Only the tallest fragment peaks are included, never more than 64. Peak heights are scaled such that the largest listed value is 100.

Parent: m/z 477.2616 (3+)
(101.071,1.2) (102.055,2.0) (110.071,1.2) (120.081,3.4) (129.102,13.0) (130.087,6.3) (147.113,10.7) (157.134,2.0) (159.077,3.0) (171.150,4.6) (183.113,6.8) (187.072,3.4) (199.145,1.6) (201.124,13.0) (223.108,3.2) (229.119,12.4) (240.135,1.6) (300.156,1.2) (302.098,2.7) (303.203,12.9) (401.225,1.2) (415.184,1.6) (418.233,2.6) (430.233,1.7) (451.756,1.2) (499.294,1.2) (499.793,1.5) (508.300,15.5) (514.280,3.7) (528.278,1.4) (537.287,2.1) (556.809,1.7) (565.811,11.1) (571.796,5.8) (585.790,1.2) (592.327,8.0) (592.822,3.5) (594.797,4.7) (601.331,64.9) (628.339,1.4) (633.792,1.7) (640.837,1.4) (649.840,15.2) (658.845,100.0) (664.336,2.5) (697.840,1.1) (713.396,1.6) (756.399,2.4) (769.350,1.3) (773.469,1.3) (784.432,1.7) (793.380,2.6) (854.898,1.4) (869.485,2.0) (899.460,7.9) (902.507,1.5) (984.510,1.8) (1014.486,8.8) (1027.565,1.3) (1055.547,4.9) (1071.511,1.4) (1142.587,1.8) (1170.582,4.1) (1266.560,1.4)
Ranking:
1. LDADLERAKDGVK (confidence 0.99)
Modified residues: none
Elemental formula: C60H104N18O22
Theoretical neutral mass: 1428.7573 Da
Share of listed intensity explained: 75%
Cleavages seen: 9 of 12
Measured neutral mass: 1428.763 Da
Annotation: [(147.11, "y1"), (303.20, "y3"), (418.23, "y4"), (773.47, "y7"), (902.51, "y8"), (451.76, "y8++"), (508.30, "y9++"), (565.81, "y10++"), (601.33, "y11++"), (401.23, "y11+++"), (658.85, "y12++"), (229.12, "b2"), (300.16, "b3"), (415.18, "b4"), (129.10, "y1-H2O"), (130.09, "y1-NH3"), (499.29, "y9-H2O++"), (556.81, "y10-H2O++"), (592.33, "y11-H2O++"), (592.82, "y11-NH3++"), (649.84, "y12-H2O++"), (201.12, "a2"), (159.08, "internal DA-CO"), (187.07, "internal DA"), (302.10, "internal DAD"), (102.06, "immonium E")]

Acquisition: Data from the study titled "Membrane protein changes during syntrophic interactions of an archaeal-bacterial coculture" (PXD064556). Organisms in this study: Nitratidesulfovibrio vulgaris str. Hildenborough and Methanococcus maripaludis S2. Sample details: treatment: monoculture; material: whole cells; medium: CCMA medium, anaerobic, 37 °C; time: stationary phase. The digest was prepared with trypsin. Recorded with HCD fragmentation (instrument: Orbitrap Exploris 480).